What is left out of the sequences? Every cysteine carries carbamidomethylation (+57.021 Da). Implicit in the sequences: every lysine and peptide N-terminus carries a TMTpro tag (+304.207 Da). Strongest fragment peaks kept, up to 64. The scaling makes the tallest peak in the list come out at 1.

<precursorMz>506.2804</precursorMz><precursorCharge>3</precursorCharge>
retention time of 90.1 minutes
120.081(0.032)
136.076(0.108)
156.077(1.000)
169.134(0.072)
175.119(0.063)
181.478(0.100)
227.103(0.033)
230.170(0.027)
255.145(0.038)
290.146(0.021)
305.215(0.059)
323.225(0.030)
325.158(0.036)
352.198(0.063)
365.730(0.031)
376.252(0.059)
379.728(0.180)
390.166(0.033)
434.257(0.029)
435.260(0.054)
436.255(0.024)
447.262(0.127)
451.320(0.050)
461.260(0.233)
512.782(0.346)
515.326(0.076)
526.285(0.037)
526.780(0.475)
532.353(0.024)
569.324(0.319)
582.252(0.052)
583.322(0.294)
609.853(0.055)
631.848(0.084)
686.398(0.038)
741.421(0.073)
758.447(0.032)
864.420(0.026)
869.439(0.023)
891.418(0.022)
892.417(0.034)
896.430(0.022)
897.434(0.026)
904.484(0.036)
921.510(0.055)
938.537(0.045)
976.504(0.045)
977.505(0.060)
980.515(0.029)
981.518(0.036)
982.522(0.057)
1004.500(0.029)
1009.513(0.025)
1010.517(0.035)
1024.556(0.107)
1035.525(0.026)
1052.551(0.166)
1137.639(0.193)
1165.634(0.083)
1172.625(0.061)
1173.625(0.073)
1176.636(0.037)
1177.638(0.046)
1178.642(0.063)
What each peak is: 156.08 y1; 255.15 y2; 352.20 y3; 376.25 b1; 532.35 b2; 758.45 b4; 379.73 b4^2; 921.51 b5; 461.26 b5^2; 1052.55 b6; 526.78 b6^2; 1165.63 b7; 583.32 b7^2; 631.85 b8^2; 515.33 b2-NH3; 741.42 b4-NH3; 904.48 b5-NH3; 1035.53 b6-NH3; 1024.56 a6; 1137.64 a7; 227.10 internal PE; 390.17 internal PEY; 136.08 imm Y; 305.22 whole tag
Suggested sequence: ARPEYMLPVH
Confidence: 0.99
Mods: only the fixed ones
Theoretical neutral mass: 1515.8193 Da
Matched intensity: 60%
Bonds covered: 8 of 9
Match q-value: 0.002
Observed mass: 1515.819 Da
Peptide ends: one end was not made by the enzyme
Residues the ladder does not order: P3-E4

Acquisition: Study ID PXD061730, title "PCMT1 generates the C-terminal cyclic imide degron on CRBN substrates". The study's record names Homo sapiens and Mus musculus. The digesting enzyme was trypsin. Instrument: Orbitrap Eclipse (fragmentation by HCD).